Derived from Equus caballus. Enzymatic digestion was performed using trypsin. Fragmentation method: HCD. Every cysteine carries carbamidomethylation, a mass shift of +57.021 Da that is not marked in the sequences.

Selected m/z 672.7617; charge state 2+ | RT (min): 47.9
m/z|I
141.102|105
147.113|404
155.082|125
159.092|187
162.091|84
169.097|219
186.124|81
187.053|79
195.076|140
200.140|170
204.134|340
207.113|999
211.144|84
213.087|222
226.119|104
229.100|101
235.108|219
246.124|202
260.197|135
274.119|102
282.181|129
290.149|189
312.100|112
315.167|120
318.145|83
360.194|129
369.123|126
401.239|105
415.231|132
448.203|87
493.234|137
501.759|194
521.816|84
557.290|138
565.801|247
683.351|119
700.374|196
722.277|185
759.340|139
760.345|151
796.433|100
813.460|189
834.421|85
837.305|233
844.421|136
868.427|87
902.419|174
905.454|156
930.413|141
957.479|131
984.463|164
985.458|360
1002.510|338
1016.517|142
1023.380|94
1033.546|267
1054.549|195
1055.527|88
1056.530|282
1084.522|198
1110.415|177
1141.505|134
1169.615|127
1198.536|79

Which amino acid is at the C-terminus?
Lysine (K).

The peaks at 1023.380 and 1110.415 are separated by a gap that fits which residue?
Taking the difference yields 87.035, in agreement with serine (S), residue mass 87.032.

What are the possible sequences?
- SFSWDNCDEGK - almost certain

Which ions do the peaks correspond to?
mz,ion
147.113,y1
204.134,y2
448.203,y4
722.277,y6
837.305,y7
1023.380,y8
1110.415,y9
235.108,b2
186.124,y2-H2O
315.167,y3-H2O
207.113,a2
159.092,imm. W

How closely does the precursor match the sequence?
The expected m/z is 672.7617, making the error 0.0 ppm.

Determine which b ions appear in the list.
b2.

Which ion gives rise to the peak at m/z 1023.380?
m/z 1023.380 is labelled y8, which refers to the last 8 residues (WDNCDEGK), charge 1+.